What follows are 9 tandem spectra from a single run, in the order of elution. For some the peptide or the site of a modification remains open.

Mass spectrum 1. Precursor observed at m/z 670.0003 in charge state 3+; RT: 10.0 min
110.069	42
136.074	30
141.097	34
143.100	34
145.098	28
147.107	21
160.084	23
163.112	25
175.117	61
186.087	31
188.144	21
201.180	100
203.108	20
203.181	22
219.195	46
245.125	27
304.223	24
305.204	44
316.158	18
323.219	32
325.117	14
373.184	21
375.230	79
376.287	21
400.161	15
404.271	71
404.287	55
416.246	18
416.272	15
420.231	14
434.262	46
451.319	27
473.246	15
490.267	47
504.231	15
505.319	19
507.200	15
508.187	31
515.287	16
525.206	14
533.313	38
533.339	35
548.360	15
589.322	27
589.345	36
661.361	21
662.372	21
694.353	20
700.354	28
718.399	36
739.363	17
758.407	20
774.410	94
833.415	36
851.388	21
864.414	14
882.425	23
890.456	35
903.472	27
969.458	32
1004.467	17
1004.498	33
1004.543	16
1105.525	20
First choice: [iTRAQ8plex]-VEQGN[Deamidated]GNTEGQVDISR - confident
Fragment matches:
y7	774.410
y3	375.230
y1	175.117
b1	404.287
y4	490.267
b2	533.313
b5	833.415
b4	718.399
b6	890.456
b7	1004.498
y6-NH3	700.354
y2-NH3	245.125
y5	589.322
a1	376.287
b8	1105.525
a2	505.319

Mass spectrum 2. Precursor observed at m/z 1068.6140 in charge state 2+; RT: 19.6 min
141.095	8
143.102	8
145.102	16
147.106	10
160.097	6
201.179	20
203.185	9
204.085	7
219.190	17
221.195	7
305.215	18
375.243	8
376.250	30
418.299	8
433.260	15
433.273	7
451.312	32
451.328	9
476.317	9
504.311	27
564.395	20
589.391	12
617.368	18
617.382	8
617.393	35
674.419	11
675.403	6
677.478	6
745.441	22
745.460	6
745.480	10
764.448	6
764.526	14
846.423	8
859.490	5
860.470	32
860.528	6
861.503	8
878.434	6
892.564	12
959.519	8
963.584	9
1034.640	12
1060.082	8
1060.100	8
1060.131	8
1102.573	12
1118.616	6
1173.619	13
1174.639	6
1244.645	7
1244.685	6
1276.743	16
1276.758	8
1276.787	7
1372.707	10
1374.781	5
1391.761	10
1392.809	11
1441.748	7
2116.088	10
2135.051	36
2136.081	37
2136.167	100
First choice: [iTRAQ8plex]-AGAIGAN[Deamidated]NQAAQSILK[iTRAQ8plex] - fairly confident
Fragment matches:
b4	617.393
y1	451.312
b7	860.470
b1	376.250
b3	504.311
y2	564.395
y4	764.526
b10	1173.619
b9	1102.573
y5	892.564
y7	1034.640
b5	674.419
y10	1391.761
b12	1372.707
a3	476.317
precursor-NH3^2+	1060.100
y9	1276.758
b2	433.273
b11	1244.645
b13-H2O	1441.748
b6	745.460
y3	677.478

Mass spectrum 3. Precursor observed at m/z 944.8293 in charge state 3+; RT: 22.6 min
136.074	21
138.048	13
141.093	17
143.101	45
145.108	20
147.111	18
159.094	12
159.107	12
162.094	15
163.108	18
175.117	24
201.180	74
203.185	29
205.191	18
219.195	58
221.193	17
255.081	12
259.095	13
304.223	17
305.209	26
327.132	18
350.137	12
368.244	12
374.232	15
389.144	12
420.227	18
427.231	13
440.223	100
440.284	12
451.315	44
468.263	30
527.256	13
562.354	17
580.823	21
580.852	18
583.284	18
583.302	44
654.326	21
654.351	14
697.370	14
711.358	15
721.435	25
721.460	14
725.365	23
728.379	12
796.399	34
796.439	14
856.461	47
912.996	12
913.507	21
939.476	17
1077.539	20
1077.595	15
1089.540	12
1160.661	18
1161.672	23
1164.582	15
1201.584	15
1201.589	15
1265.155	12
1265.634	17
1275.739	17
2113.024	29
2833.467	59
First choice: [iTRAQ8plex]-YDAAAYNQMILNARPN[Deamidated]GVNK[iTRAQ8plex] - tentative
Fragment matches:
b2	583.302
y1	451.315
b5	796.399
tag ion	305.209
b4	725.365
y8 M+1	1161.672
imm. Y	136.074
y8	1160.661
b8	1201.584
b3	654.351
y4	721.460
a1	440.284

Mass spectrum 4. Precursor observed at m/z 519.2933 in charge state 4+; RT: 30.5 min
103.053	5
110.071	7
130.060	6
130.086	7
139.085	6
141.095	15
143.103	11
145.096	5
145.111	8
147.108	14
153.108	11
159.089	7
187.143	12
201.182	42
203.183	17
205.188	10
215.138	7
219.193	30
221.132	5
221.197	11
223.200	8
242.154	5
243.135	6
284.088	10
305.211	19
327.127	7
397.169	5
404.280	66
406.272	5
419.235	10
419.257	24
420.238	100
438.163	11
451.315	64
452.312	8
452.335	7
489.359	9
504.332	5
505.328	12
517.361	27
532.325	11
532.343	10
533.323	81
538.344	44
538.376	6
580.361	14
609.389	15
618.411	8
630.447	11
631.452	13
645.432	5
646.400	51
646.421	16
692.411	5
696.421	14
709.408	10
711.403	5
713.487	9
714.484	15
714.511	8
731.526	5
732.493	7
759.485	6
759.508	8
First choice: [iTRAQ8plex]-N[Deamidated]LILQGDATFSASK[iTRAQ8plex] - confident
Fragment matches:
b1	420.238
b2	533.323
y1	451.315
b3	646.400
y2	538.344
tag ion	305.211
y3	609.389
y4	696.421
a2	505.328
a3	618.411
b4	759.485

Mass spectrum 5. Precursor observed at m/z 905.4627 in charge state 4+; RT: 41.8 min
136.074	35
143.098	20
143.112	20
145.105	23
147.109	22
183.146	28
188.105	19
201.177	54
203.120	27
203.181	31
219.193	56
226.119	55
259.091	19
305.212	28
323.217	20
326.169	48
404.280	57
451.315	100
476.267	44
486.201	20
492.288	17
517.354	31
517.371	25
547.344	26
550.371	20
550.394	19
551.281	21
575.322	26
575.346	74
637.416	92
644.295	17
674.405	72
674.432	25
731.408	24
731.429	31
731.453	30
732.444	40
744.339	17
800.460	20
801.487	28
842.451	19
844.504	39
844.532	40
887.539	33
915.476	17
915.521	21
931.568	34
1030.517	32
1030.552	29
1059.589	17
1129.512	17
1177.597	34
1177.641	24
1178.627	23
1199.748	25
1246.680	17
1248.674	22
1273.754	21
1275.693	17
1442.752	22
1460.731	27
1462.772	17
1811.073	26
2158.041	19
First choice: [iTRAQ8plex]-GNVVGLSQNTGEPIDPQMEGIFDN[Deamidated]YSVK[iTRAQ8plex] with an M+1 precursor - leaning; [iTRAQ8plex]-GNVVGLSQN[Deamidated]TGEPIDPQMEGIFDN[Deamidated]YSVK[iTRAQ8plex] - doubtful
A deamidated peptide is hard to tell from a heavier isotope of the unmodified one.
Fragment matches, taking the likeliest candidate:
y1	451.315
y3	637.416
b3	575.346
b4	674.405
internal PID	326.169
b6	844.532
imm. Y	136.074
y7	1177.597
b7	931.568
b5	731.429
y6	1030.552
tag ion	305.212
a3	547.344
b12-H2O	1442.752
y5	915.521
internal PIDPQ	551.281
internal PQME	486.201
y2	550.394
y16	2158.041
b8	1059.589

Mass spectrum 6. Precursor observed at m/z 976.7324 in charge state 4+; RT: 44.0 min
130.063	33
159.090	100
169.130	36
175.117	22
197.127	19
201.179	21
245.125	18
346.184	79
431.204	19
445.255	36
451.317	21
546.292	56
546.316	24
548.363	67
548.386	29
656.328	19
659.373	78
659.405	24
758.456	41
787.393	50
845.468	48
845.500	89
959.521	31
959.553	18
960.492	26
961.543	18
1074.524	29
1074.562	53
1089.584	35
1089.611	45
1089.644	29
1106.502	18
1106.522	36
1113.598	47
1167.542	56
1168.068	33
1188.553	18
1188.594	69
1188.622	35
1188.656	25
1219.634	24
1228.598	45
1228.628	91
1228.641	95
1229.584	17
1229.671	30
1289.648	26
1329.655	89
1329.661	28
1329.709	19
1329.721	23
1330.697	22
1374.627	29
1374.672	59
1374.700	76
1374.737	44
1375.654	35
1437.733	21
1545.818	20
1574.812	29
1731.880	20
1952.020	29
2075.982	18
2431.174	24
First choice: [iTRAQ8plex]-YRPSSAFN[Deamidated]TPFWTTNSGNPVWNN[Deamidated]NSVLTVGNR - leaning; [iTRAQ8plex]-YRPSSAFN[Deamidated]TPFWTTNSGNPVWNNN[Deamidated]SVLTVGNR - doubtful; [iTRAQ8plex]-YRPSSAFN[Deamidated]TPFWTTNSGNPVWN[Deamidated]NNSVLTVGNR - doubtful
These differ only in where the modification sits.
Fragment matches, taking the likeliest candidate:
imm. W	159.090
b8	1228.628
y24-H2O^2+	1329.655
y3	346.184
y6	659.373
y11	1188.594
y12	1374.672
y5	546.292
b18^2+	1167.542
y10	1074.562
b11^2+	787.393
y8	845.468
b7	1113.598
y7	758.456
y4	445.255
y9	959.521
b9	1329.661
b19	2431.174
y1	175.117
internal PFW	431.204
b9-H2O^2+	656.328
internal PV	197.127
b15	2075.982

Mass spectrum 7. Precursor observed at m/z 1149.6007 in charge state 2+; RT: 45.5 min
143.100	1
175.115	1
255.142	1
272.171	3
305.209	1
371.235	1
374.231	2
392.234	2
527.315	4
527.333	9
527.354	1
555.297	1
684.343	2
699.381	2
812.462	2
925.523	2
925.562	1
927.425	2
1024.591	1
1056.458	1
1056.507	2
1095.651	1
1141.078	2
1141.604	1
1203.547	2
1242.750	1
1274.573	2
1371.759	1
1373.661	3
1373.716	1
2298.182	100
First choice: [iTRAQ8plex]-SYENEEFAVLLGN[Deamidated]GVVPR - confident
Fragment matches:
precursor	2298.182
y5	527.333
a2	527.315
b9	1373.661
y2	272.171
y7	699.381
b8	1274.573
b3	684.343
precursor-NH3^2+	1141.078
y8	812.462
b7	1203.547
b5	927.425
y9	925.562
y2-NH3	255.142
b6	1056.458
y11	1095.651
y3	371.235
b2	555.297
y13	1371.759

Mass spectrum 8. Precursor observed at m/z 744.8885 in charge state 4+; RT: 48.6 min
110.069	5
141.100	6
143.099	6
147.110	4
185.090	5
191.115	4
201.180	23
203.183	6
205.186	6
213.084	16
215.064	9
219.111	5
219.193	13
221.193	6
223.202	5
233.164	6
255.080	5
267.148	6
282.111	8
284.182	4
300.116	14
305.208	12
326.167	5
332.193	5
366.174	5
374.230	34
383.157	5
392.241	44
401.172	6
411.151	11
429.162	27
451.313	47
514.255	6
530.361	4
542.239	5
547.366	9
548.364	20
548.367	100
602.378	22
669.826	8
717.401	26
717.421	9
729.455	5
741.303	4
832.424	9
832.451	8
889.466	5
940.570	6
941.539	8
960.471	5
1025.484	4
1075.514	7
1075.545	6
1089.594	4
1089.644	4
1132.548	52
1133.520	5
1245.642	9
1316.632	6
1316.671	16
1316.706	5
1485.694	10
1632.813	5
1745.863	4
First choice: [iTRAQ8plex]-SNPQSEQGLAEFETEIEMLSK[iTRAQ8plex] with an M+1 precursor - tentative
Fragment matches:
b8	1132.548
y1	451.313
b1	392.241
b10	1316.671
b9	1245.642
b7	1075.545

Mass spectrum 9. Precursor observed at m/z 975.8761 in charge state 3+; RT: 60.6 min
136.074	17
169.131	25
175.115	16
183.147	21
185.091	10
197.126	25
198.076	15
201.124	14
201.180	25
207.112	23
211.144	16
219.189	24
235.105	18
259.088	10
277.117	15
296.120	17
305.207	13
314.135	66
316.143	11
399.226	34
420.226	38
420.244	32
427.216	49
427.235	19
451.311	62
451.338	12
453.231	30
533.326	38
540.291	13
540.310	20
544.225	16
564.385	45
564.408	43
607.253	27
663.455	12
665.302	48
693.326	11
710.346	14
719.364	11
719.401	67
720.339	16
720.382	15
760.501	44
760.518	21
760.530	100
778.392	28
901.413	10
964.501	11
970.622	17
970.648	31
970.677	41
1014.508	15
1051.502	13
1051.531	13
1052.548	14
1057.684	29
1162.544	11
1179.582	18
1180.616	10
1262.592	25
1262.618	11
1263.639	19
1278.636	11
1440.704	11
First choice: SFFEGGIYLPTDIISDISPLPVLK[iTRAQ8plex] - fairly confident
Fragment matches:
internal PTD	314.135
y1	451.311
internal LPTD	427.216
y2	564.408
y6	970.648
y7	1057.684
b6-H2O	607.253
a2	207.112
y4	760.518
b2	235.105
internal PTD-H2O	296.120
imm. Y	136.074
b7-H2O	720.339
b9	1014.508
y3	663.455
b13	1440.704
b8	901.413

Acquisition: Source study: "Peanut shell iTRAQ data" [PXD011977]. The biological source of the sample is Arachis hypogaea. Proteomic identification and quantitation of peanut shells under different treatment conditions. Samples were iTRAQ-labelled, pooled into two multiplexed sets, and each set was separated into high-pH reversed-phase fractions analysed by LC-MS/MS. Sample details: run type: fraction series; material: shell; extract: high-pH reversed-phase peptide fraction; itraq channels: mixed treatment conditions. The proteins underwent trypsin digestion. Mass spectrometer: TripleTOF 5600.